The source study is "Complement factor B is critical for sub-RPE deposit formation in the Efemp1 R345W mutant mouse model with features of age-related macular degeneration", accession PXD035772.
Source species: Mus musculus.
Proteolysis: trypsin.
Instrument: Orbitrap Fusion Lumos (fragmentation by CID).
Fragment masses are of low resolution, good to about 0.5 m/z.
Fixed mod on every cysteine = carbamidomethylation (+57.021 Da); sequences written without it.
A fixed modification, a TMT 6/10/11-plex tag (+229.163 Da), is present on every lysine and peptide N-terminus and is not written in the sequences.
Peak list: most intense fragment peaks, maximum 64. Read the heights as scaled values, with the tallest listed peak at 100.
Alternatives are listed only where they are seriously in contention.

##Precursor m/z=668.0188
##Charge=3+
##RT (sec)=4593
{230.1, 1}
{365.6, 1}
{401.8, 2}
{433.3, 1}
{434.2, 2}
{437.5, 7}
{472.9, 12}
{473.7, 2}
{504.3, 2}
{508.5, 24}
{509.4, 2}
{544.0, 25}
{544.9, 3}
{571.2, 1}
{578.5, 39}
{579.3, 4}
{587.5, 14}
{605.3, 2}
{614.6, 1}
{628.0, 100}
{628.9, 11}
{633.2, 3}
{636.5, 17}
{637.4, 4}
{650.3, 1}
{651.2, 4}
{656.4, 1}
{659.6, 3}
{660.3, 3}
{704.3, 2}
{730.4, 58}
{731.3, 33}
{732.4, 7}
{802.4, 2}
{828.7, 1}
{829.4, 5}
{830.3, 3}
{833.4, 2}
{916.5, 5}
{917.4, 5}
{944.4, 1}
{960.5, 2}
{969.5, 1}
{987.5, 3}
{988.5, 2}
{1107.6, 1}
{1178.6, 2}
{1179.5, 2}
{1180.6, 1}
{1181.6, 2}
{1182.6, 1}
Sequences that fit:
  EESGAVAAAASVPAQSTAR (0.99)
Chemical formula: C80[13C]4H141N24[15N]O31; Monoisotopic mass: 2001.0330 Da; Source protein: Apoptosis-associated speck-like protein containing a CARD (Pycard, Q9EPB4); Stretches of unproven order: E1-V6, A14-R19
Peak labels:
  633.2 y6
  730.4 y7
  829.4 y8
  916.5 y9
  987.5 y10
  802.4 b6
  472.9 b8^2
  508.5 b9^2
  544.0 b10^2
  587.5 b11^2
  636.5 b12^2
  578.5 b11-H2O^2
  628.0 b12-H2O^2
  731.3 y7 isotope
  830.3 y8 isotope
  988.5 y10 isotope